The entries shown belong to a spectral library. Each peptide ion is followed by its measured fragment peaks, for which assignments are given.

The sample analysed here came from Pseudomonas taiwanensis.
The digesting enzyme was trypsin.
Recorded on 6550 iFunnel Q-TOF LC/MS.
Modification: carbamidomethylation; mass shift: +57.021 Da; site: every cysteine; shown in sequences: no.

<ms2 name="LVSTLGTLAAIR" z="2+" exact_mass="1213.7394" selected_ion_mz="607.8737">
<mz_values>70.0646 72.0802 73.0857 74.0601 86.0965 158.0933 159.0752 175.1177 185.1648 187.1420 213.1601 215.1373 227.1755 266.1501 270.1784 272.1195 281.2207 284.1721 288.2013 298.1418 300.1994 301.1949 314.2237 326.2449 355.2629 357.2141 359.2378 365.2179 379.2333 383.2301 397.2451 398.7587 401.2351 407.7564 409.2831 415.2570 430.2793 459.7841 478.3033 487.3277 492.7950 496.3135 502.2953 514.3190 543.3547 544.3615 583.8116 589.8622 590.3648 598.8676 612.3221 644.4064 645.4103 669.8666 701.4309 721.3419 735.9167 749.4571 753.9163 814.5128 820.3795 915.5613 967.5602 1002.5938</mz_values>
<intensity_values>411 1663 450 344 7100 314 417 651 10000 543 6938 343 608 348 439 343 328 977 537 374 865 318 351 615 385 329 421 706 510 1349 1104 787 317 316 331 453 1064 384 394 312 750 699 401 379 325 389 606 341 640 776 563 573 914 327 5288 328 368 374 603 857 346 1131 387 5122</intensity_values>
<annotation>"" "immonium V" "" "immonium T" "immonium L/I" "y1-NH3" "internal GT" "y1" "a2" "internal TL-CO" "b2" "internal TL" "" "" "" "" "" "" "y2" "" "" "" "" "" "" "internal TLAA" "y3" "" "" "b4-H2O" "" "y8-H2O^2+" "b4" "y8^2+" "" "" "y4" "" "" "" "y10-H2O^2+" "b5-H2O" "" "b5" "y5" "" "" "" "" "prec-H2O^2+" "" "y6" "" "" "y7" "" "" "" "" "y8" "" "y9" "" "y10"</annotation>
</ms2>
Chance of being right: 99%

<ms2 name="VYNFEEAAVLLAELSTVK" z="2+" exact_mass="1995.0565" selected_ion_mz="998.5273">
<mz_values>70.0646 72.0793 86.0946 127.0834 136.0741 144.0754 146.0893 147.1125 200.1369 234.1231 235.1458 259.0884 262.1193 263.1389 343.1616 347.2283 377.1791 425.1828 434.2621 496.2567 498.3352 520.2009 524.2504 547.3491 591.2371 625.2941 653.2939 676.3942 725.3781 729.8722 747.4266 782.3414 783.3411 785.4016 853.3710 860.5070 896.4194 907.3760 924.4120 925.4266 926.4149 952.4427 958.0405 967.7365 973.5923 974.0436 1000.1563 1000.5681 1000.8229 1002.4641 1008.4628 1013.0038 1023.4742 1024.4812 1053.7218 1072.6649 1137.5585 1139.5620 1143.6992 1214.7411 1215.7294 1216.7478 1244.6350 1343.7848</mz_values>
<intensity_values>2256 3958 1824 1461 3096 1392 1710 4766 1708 3979 3237 1299 2522 7480 1528 2424 7651 1207 4812 1232 1198 1422 2573 2490 1865 1199 2192 2666 2284 1227 5747 1226 1508 1247 2004 5991 1588 1296 4304 1519 1843 1439 1415 1322 10000 1660 2859 1575 1208 1203 1284 1351 3813 4189 1190 3821 1359 1401 4644 3538 1993 1483 1339 3623</intensity_values>
<annotation>"" "immonium V" "immonium L/I" "" "immonium Y" "" "" "y1" "" "internal NF-CO" "a2" "" "internal NF" "b2" "" "y3" "b3" "internal YNF" "y4" "a4" "" "internal NFEE" "b4" "y5" "" "a5" "b5" "y6" "" "" "y7" "b6" "" "" "b7" "y8" "a8" "b8-NH3" "b8" "" "" "" "" "" "y9" "" "" "" "" "" "" "" "b9" "b9 M+1" "" "y10" "" "" "y11" "y12" "" "" "" "y13"</annotation>
</ms2>
Chance of being right: 99%

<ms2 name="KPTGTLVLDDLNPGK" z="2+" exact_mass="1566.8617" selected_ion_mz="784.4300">
<mz_values>70.0651 84.0799 86.0958 101.0932 171.1133 173.1271 175.1194 201.1229 204.1333 226.1543 235.1446 256.1441 272.1598 288.1183 289.2032 301.1868 329.1785 341.1766 357.1740 369.1728 375.1991 444.2824 483.2835 528.3170 572.7725 596.3000 609.2952 614.3295 626.3540 632.3223 633.3440 642.8548 651.2574 654.3438 655.3485 670.0187 697.8818 714.0552 714.3892 716.0750 731.8798 734.3474 735.4095 743.6906 753.9354 758.3593 775.4294 775.9302 777.2995 786.4540 786.9259 787.3769 788.4515 791.3980 809.4097 838.3958 871.4512 970.5062 1041.5627 1044.5082 1262.6266 1267.6968 1268.6816 1439.7870</mz_values>
<intensity_values>414 1111 448 1021 397 1304 1008 655 396 1598 316 402 423 403 329 2842 673 322 480 398 335 550 352 629 427 837 728 367 753 568 687 379 399 403 460 366 478 361 345 394 10000 538 728 676 331 460 772 1495 328 4915 1813 1750 480 386 585 455 328 335 490 320 350 989 486 339</intensity_values>
<annotation>"immonium P" "immonium K-NH3" "immonium L/I" "" "" "" "" "" "y2" "b2" "" "" "internal GTL" "" "" "y3" "" "" "internal PTGT" "" "" "" "" "y5" "" "" "" "" "" "" "" "" "" "" "" "" "" "" "" "" "" "" "" "" "" "y7" "prec-H2O^2+" "prec-NH3^2+" "" "" "" "" "" "" "" "" "y8" "y9" "" "" "" "b12" "" "y14"</annotation>
</ms2>
Chance of being right: 99%

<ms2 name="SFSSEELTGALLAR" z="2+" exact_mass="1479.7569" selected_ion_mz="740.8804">
<mz_values>70.0648 72.0798 86.0959 129.1033 171.1476 199.1117 207.1126 208.1195 215.1224 235.1076 246.1564 272.1766 298.2128 322.1352 326.1732 327.2004 328.1896 359.2411 391.1637 399.2204 409.1691 433.1504 502.1879 518.2390 538.2193 543.3677 561.2663 579.8463 600.3830 606.3211 623.8278 624.3374 632.8121 637.3074 667.2586 688.3619 689.9025 691.4236 691.8779 693.3042 696.3672 701.4291 714.3918 732.3842 742.8231 743.4063 743.8873 744.3966 763.3337 780.3410 810.4518 814.5156 850.4028 850.9052 899.9377 943.5573 947.5393 955.9467 963.9717 964.4565 986.5613 1072.6010 1159.6266 1246.6675</mz_values>
<intensity_values>990 1465 1460 663 2849 2546 10000 946 2646 5093 2208 692 680 772 704 2084 790 2629 975 634 695 771 1132 960 922 975 797 659 5845 793 765 713 812 2539 1295 1473 1329 3015 1472 740 744 5547 723 1476 1268 655 650 1539 781 823 731 1825 1230 1735 1061 2776 1519 740 1172 887 657 1234 1774 1166</intensity_values>
<annotation>"" "" "immonium L/I" "" "" "" "a2" "" "" "b2" "y2" "" "internal ALL" "b3" "" "" "" "y3" "b4-H2O" "" "b4" "" "" "" "b5" "y5" "" "" "y6" "" "y12^2+" "" "" "" "b6" "y13-H2O^2+" "" "" "" "" "" "y7" "" "prec-NH3^2+" "" "" "" "" "" "b7" "" "y8" "" "" "" "y9" "" "" "" "" "" "y10" "y11" "y12"</annotation>
</ms2>
Chance of being right: 99%

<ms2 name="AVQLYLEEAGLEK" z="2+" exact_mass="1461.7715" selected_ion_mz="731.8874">
<mz_values>70.0644 72.0796 81.0328 86.0964 101.0711 105.1052 120.0804 143.1171 147.1106 171.1105 185.1286 199.1070 200.1372 224.1391 228.1356 231.1102 255.1601 299.1702 316.1941 318.1766 369.2128 375.2016 381.6697 384.2607 411.2331 412.2526 413.2667 438.7141 518.2952 525.6968 533.2649 548.3303 575.3190 617.9620 629.9765 637.8379 638.3453 646.8340 647.3416 648.3542 666.7988 667.3239 688.3956 692.3678 698.7111 699.0417 700.6417 705.9835 710.6237 716.3030 725.3749 733.8491 734.3676 734.8870 735.8596 775.3777 825.5402 871.9533 888.4639 993.3593 1051.5298 1058.5442 1089.5688 1164.6172</mz_values>
<intensity_values>2478 5820 1747 5078 10000 2151 2330 6660 1891 3320 2124 2274 1768 2040 2764 1555 1940 7036 2129 2205 1637 2510 1456 2751 1544 3303 1880 2062 1664 1614 1754 1653 1812 1495 1630 2222 3284 1543 2798 1479 1824 1715 1576 1633 1808 2703 1661 1477 2136 1550 3049 3733 3826 4670 1570 2869 1486 1752 5884 1975 5527 1971 2429 2150</intensity_values>
<annotation>"" "immonium V" "" "immonium L/I" "immonium Q" "" "" "a2" "y1" "b2" "" "" "" "" "" "" "" "b3" "" "" "" "" "" "a4" "" "b4" "" "" "internal QLYL" "" "" "" "b5" "" "" "y11-H2O^2+" "y11-H2O^2+ M+1" "y11^2+" "" "" "" "" "b6" "" "" "" "" "" "" "" "" "" "" "" "" "y7" "" "" "y8" "" "y9" "" "" "y10"</annotation>
</ms2>
Chance of being right: 99%